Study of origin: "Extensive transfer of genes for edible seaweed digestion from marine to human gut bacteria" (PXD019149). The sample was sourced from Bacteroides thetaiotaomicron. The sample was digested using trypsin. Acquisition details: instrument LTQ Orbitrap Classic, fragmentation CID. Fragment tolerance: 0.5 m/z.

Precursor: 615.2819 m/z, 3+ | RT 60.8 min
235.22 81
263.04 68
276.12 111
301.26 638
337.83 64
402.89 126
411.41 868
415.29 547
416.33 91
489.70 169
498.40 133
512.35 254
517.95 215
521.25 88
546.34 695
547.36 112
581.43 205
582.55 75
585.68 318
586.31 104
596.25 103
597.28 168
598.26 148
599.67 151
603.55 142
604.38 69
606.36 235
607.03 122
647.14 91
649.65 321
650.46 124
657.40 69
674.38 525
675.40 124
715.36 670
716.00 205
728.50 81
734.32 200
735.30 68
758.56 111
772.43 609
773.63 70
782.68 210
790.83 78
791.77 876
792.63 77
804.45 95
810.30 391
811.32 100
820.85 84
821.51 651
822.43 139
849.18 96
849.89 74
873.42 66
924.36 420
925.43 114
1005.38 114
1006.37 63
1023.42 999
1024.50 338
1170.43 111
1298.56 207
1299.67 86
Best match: YVDGPDYGGVFQMNPGK (confidence 0.99)
Modified residues: none | Chemical formula: C83H118N20O26S | Monoisotopic mass: 1842.8247 Da | Cleavages seen: 12 of 16 | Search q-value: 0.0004
Identified fragments: 301.26 -> y3 | 415.29 -> y4 | 546.34 -> y5 | 674.38 -> y6 | 337.83 -> y6^2 | 821.51 -> y7 | 411.41 -> y7^2 | 489.70 -> y9^2 | 517.95 -> y10^2 | 599.67 -> y11^2 | 734.32 -> y14^2 | 791.77 -> y15^2 | 263.04 -> b2 | 647.14 -> b6 | 810.30 -> b7 | 924.36 -> b9 | 1023.42 -> b10 | 512.35 -> b10^2 | 1170.43 -> b11 | 585.68 -> b11^2 | 1298.56 -> b12 | 649.65 -> b12^2 | 715.36 -> b13^2 | 772.43 -> b14^2 | 820.85 -> b15^2 | 804.45 -> y7-17 | 235.22 -> a2 | 416.33 -> y4 M+1 | 547.36 -> y5 M+1 | 675.40 -> y6 M+1 | 811.32 -> b7 M+1 | 822.43 -> y7 M+1 | 925.43 -> b9 M+1 | 1024.50 -> b10 M+1 | 1299.67 -> b12 M+1